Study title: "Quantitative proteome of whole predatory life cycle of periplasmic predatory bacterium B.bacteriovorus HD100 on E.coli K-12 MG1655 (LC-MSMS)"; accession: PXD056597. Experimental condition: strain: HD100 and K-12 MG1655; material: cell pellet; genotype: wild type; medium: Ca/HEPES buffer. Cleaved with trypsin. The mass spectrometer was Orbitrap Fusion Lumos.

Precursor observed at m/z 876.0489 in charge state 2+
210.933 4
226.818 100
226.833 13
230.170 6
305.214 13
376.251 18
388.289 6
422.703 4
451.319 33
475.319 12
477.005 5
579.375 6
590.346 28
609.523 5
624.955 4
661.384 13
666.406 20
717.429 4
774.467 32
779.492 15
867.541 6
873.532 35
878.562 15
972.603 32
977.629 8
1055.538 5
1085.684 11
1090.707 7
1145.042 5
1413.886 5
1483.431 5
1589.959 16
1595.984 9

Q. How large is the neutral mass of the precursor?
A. Taking the proton mass 1.00728 off the m/z and then multiplying by 2 gives 1750.083 Da.

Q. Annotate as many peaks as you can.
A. 873.532 b6+ | 451.319 y1+ | 972.603 b7+ | 774.467 b5+ | 590.346 b3+ | 666.406 y3+ | 376.251 b1+ | 878.562 y5+ | 779.492 y4+ | 305.214 whole tag | 661.384 b4+ | 475.319 b2+ | 1085.684 b8+ | 977.629 y6+ | 1090.707 y7+ | 579.375 y2+ | 867.541 prec-NH3++

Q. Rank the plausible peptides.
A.
* [+304.2071]-AVDALVVLSQK[+304.2071] (99%)

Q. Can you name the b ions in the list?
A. b1, b2, b3, b4, b5, b6, b7 and b8.